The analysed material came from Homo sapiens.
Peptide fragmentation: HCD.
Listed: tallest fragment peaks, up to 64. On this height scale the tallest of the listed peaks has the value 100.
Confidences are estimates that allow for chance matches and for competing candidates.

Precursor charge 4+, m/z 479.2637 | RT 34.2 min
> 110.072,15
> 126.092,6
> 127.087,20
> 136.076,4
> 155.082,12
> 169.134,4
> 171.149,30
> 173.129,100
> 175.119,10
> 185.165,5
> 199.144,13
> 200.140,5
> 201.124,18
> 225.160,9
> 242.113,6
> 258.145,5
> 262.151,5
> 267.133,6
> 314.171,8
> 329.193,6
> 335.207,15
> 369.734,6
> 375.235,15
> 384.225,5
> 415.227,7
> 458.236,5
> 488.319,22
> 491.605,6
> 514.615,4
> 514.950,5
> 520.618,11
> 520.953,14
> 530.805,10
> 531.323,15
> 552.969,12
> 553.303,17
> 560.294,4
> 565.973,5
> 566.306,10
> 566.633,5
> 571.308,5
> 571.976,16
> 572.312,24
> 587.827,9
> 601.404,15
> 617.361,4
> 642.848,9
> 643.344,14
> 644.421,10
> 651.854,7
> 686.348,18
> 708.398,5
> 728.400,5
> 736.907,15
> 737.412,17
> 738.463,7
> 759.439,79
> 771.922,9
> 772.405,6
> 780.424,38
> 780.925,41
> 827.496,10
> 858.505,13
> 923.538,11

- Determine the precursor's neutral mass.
  Neutral mass = 4 × (m/z − 1.00728) = 1913.026 Da.

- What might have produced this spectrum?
  SLGPSGLQNHGQHLILSR (prob. 99%)

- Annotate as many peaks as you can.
  a2 173.129 | y14^2 13C 780.925 | y14^2 780.424 | y16^3 13C 572.312 | y4 488.319 | internal-GP-CO 127.087 | b2 201.124 | y13^2 13C 737.412 | y15^3 13C 553.303 | y16^3 571.976 | y3 375.235 | y13^2 736.907 | Imm-H 110.072 | y5 601.404 | y14^3 13C 520.953 | y11-NH3^2 643.344 | internal-GP 155.082 | y15^3 552.969 | y14^3 520.618 | y8 923.538 | y9^2 530.805 | y1 175.119 | y10^2 587.827 | y11-H2O^2 642.848 | y11^2 651.854 | y6 738.463 | y6^2 369.734 | y13^3 491.605 | internal-GPS 242.113 | y12^2 708.398 | b3 258.145 | y13-NH3^2 728.400 | y2 262.151

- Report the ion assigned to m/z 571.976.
  m/z: 571.976 | Ion: y16^3 | Description: the last 16 residues (GPSGLQNHGQHLILSR), charge 3+

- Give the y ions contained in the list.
  y1, y2, y3, y4, y5, y6, y8, y9, y10, y11, y12, y13, y14, y15 and y16.